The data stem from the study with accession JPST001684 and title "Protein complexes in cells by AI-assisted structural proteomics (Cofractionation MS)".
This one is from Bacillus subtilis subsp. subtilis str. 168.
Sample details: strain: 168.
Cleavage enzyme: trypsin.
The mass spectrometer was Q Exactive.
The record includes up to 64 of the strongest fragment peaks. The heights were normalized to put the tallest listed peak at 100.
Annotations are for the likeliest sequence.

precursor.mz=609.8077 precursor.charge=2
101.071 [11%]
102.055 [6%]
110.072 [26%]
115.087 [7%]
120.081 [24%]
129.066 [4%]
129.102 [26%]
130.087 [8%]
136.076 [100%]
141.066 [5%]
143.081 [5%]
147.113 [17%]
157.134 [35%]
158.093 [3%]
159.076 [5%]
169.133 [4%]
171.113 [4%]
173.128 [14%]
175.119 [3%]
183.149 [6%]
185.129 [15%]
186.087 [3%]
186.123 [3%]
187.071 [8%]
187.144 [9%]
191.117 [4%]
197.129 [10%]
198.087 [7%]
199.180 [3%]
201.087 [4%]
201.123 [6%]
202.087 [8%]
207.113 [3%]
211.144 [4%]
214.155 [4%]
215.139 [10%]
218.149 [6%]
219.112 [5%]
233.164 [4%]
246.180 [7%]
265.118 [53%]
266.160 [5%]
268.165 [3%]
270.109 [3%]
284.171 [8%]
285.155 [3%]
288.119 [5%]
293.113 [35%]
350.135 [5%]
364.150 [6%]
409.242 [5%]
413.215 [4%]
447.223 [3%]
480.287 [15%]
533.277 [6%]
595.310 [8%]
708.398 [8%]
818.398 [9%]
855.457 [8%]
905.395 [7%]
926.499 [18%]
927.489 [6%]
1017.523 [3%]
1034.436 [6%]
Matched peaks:
147.11	y1 +K
246.18	y2 +V
409.24	y3 +Y
480.29	y4 +A
595.31	y5 +D
708.40	y6 +I
855.46	y7 +F
926.50	y8 +A
293.11	b2 +YE
364.15	b3 +A
129.10	y1-H2O
130.09	y1-NH3
265.12	a2
159.08	DA-CO internal
187.07	DA internal
191.12	AF-CO internal
201.09	EA internal
219.11	AF internal
350.14	DAY internal
447.22	AFID internal
102.06	immonium E
120.08	immonium F
136.08	immonium Y
Peptide call: YEAFIDAYVK
ID confidence: firm
Precursor mass error: +3.3 ppm; Intensity explained: 57%; Bonds covered: 8 of 9; Species: Bacillus subtilis; Observed mass: 1217.601 Da; Order not fixed by the main ion series: Y1-E2